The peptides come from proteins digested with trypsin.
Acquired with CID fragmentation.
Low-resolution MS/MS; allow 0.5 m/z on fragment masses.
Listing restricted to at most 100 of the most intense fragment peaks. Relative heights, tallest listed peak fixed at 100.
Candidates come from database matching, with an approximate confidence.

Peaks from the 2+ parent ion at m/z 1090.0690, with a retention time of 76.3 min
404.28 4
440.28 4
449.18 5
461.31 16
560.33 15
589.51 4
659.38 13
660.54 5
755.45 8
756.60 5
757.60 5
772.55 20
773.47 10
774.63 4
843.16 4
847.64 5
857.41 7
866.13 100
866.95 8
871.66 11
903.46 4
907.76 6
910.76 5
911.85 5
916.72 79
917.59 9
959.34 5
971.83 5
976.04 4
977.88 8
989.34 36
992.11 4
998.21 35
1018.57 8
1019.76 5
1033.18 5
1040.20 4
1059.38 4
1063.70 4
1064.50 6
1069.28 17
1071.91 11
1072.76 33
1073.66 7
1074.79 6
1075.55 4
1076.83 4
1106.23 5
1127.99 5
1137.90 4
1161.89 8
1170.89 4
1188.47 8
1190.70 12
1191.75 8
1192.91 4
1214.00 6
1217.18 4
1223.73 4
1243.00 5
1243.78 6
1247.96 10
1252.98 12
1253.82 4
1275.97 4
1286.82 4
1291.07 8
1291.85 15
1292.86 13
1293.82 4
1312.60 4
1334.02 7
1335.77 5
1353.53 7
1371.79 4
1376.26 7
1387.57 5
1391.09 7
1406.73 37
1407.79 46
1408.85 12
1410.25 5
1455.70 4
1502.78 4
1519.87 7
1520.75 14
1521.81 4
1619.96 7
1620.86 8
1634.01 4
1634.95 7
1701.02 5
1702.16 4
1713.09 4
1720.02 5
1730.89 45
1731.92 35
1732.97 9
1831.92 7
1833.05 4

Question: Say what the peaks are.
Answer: y4 (461.31), y5 (560.33), y6 (659.38), y7 (772.55), y8 (871.66), y11 (1190.70), y12 (1291.85), y13 (1406.73), y14 (1519.87), y15 (1634.01), y16 (1730.89), y16(2+) (866.13), y17 (1831.92), y17(2+) (916.72), y18(2+) (998.21), b7 (773.47), b13 (1407.79), b14 (1520.75), b15 (1619.96), b16-18 (1701.02), y6+i (660.54), b7+i (774.63), y11+i (1191.75), y12+i (1292.86), b13+i (1408.85), b14+i (1521.81), b15+i (1620.86), b16-18+i (1702.16), y16+i (1731.92)

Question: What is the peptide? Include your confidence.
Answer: AIYTPNIDTGDFVIVVNAEK - 0.99

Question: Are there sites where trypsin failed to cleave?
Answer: It has none.

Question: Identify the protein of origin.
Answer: Large ribosomal subunit protein uL13 (rplM, A0A1M5ZSK8, Butyrivibrio fibrisolvens), residues 42 to 61.

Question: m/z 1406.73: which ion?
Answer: m/z: 1406.73 | Ion: y13 | Description: the last 13 residues (DTGDFVIVVNAEK), charge 1+